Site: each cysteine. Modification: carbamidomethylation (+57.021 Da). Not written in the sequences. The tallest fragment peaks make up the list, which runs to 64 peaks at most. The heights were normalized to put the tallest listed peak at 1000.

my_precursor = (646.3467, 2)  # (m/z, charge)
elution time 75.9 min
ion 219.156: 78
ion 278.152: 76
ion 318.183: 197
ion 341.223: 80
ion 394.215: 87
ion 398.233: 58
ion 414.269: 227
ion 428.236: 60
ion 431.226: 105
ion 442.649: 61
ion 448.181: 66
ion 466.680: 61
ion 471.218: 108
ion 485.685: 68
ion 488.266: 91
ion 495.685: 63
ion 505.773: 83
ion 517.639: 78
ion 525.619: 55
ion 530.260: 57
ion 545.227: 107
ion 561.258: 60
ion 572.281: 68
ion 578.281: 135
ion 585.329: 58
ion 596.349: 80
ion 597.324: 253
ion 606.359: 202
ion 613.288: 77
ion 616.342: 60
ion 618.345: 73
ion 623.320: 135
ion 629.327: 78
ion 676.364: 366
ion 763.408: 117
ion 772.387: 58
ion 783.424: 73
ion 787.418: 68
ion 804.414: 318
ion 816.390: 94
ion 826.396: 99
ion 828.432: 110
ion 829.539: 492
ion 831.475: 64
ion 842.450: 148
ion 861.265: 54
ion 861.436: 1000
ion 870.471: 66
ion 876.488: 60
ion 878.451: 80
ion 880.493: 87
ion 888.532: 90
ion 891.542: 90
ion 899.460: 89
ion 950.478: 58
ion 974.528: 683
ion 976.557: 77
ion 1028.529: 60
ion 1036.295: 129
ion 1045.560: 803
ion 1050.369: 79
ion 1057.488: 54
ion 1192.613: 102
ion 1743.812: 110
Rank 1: VFALGQFDPIGK
Confidence: 99%
Chemical formula: C62H94N14O16
Theoretical neutral mass: 1290.6972 Da
Bonds covered: 8 of 11
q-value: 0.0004
Observed mass: 1290.679 Da
Order not shown by the fragments: P9-K12
Peak labels: [(318.183, "b3"), (414.269, "y4"), (431.226, "y8++"), (448.181, "GQFD internal"), (616.342, "b6"), (676.364, "y6"), (763.408, "b7"), (804.414, "y7"), (861.436, "y8"), (878.451, "b8"), (974.528, "y9"), (1028.529, "y10-NH3"), (1045.560, "y10"), (1192.613, "y11")]

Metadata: Proteins were proteolysed with trypsin. Instrument = timsTOF Pro.